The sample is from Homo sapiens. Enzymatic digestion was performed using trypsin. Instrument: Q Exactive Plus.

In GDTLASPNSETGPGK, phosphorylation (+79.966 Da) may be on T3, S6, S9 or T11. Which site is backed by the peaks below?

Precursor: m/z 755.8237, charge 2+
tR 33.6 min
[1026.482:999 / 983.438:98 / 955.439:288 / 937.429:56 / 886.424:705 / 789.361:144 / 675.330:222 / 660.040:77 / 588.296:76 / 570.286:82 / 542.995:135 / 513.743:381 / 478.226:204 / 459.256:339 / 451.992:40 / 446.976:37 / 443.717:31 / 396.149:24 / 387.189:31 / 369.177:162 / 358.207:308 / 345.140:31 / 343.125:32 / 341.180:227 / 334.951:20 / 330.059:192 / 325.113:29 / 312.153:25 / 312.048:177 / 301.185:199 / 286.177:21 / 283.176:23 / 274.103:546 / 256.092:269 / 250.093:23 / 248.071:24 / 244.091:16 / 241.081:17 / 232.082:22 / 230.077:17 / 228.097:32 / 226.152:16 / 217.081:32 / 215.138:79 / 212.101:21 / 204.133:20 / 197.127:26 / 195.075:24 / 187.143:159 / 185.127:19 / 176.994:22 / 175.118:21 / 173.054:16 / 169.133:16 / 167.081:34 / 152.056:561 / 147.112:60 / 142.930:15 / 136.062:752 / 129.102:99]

The modified site is S6, giving GDTLAS[Phospho]PNSETGPGK. The evidence from b3+ at 274.103 and b4+ at 387.189 fits S6 and not T3. S6, not S9, is consistent with y7+ at 675.330, y8+ at 789.361 and y9+ at 886.424. On the basis of y5+ at 459.256, y7+ at 675.330 and y9+ at 886.424, the site that fits is S6, not T11.

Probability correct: 0.99
Peak annotations: y1+ at 147.112 | y2+ at 204.133 | y3+ at 301.185 | y4+ at 358.207 | y5+ at 459.256 | y6+ at 588.296 | y7+ at 675.330 | y8+ at 789.361 | y9+ at 886.424 | y9++ at 443.717 | b2+ at 173.054 | b3+ at 274.103 | b4+ at 387.189 | y1-H2O+ at 129.102 | y3-H2O+ at 283.176 | y4-NH3+ at 341.180 | y6-H2O+ at 570.286 | y10-H3PO4+ at 955.439 | y10-H3PO4++ at 478.226 | y11-H3PO4+ at 1026.482 | y11-H3PO4++ at 513.743 | b3-H2O+ at 256.092 | b4-H2O+ at 369.177 | internal LA at 185.127 | internal TL-CO at 187.143 | internal TL-H2O at 197.127 | internal PN at 212.101 | internal TL at 215.138 | internal DT at 217.081 | internal TLA at 286.177